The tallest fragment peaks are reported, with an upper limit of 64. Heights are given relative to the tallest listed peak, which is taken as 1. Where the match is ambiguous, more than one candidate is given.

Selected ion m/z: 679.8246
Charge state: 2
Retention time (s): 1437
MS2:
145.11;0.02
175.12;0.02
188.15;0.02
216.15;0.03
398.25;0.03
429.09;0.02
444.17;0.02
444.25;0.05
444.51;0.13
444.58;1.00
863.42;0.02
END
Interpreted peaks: y1 +R (175.12), y9 (863.42), b1 +[iTRAQ4plex]-A (216.15), b3-H3PO4 (398.25), a1 (188.15), tag ion (145.11)
Interpretation: [iTRAQ4plex]-AIS[Phospho]PTSATSSGR
Est. probability: 0.85
Modifications: an iTRAQ 4-plex tag on the N-terminus and phosphorylation on S3 | Error: -1.0 ppm | Matched intensity: 10% | Species: Homo sapiens | Order not shown by the fragments: I2-S3, P4-G11

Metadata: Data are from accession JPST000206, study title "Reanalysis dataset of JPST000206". The sample material stems from Homo sapiens. Experimental condition: strain: HCT116; material: cells; extract: IMAC phosphopeptide enrichment; itraq mix: metastatic clone (116, 117) and non-metastatic parent clone (114, 115). Digestion was done with trypsin. Mass spectrometer used: LTQ Orbitrap Velos.